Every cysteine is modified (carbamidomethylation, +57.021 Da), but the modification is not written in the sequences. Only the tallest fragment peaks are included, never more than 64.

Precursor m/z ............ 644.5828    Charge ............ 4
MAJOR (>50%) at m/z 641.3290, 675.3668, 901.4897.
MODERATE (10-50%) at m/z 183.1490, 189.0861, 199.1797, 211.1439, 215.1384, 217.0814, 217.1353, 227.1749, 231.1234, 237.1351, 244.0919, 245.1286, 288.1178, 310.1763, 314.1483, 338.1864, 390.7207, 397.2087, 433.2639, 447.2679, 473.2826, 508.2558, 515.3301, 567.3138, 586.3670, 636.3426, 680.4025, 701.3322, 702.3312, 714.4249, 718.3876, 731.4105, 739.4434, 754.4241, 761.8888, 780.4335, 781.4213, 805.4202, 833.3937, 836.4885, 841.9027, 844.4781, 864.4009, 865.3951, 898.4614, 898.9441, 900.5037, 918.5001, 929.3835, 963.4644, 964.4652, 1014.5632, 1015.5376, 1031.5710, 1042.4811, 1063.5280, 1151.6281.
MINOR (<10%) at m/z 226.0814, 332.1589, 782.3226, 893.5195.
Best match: KKHVSEAICNEQHLFLPFSYK
Certainty: 99%
Modifications: only the fixed ones | Molecular formula: C118H179N31O32S | Mass error: -1.2 ppm | Share of listed intensity explained: 40% | Cleavages seen: 11 of 20 | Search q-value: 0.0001 | Residues the ladder does not order: K1-E6, N10-Q12, P17-F18, Y20-K21
Peak annotations: 237.1351 b6(3+); 288.1178 int. SEA; 310.1763 y2; 314.1483 int. PFS-H2O; 332.1589 int. PFS; 390.7207 b7(2+); 397.2087 y3; 447.2679 b8(2+); 508.2558 y12(3+); 567.3138 y9-H2O(2+); 641.3290 y5; 754.4241 y6; 761.8888 y12(2+); 780.4335 b7; 833.3937 y13-NH3(2+); 841.9027 y13(2+); 893.5195 b8; 898.4614 y14(2+); 901.4897 y7; 1014.5632 y8; 1151.6281 y9

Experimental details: Proteins were digested with trypsin.